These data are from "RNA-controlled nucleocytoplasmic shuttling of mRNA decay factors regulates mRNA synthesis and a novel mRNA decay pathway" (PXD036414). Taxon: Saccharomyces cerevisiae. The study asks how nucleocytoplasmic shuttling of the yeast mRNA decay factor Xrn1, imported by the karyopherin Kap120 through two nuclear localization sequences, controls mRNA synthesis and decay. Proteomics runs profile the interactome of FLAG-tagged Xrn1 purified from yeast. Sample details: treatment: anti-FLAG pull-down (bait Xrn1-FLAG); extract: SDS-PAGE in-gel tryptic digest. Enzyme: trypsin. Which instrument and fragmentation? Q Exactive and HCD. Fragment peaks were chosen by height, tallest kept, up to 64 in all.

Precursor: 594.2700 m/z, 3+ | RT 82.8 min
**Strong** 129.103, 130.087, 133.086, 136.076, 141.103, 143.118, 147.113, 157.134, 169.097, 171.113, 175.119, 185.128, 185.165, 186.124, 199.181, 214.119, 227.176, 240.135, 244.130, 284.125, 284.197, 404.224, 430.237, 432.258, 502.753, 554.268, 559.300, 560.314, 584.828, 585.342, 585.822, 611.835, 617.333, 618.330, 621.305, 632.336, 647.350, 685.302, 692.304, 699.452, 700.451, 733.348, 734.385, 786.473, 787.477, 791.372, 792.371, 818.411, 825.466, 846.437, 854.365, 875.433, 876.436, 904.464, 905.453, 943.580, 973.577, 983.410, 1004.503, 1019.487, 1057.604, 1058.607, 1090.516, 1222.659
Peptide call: SQHLSGDEEIMM[Oxidation]M[Oxidation]LK
Assignment confidence: 0.80
Runners-up: SQHLSGDEEIM[Oxidation]M[Oxidation]MLK (0.05)
Protein: m7GpppN-mRNA hydrolase (DCP2, P53550)
Residues: 754-768
Species: Saccharomyces cerevisiae
Peaks accounted for, taking the likeliest candidate: 129.103 is y1-H2O, 130.087 is y1-NH3, 147.113 is y1, 554.268 is y4, 854.365 is b8, 983.410 is b9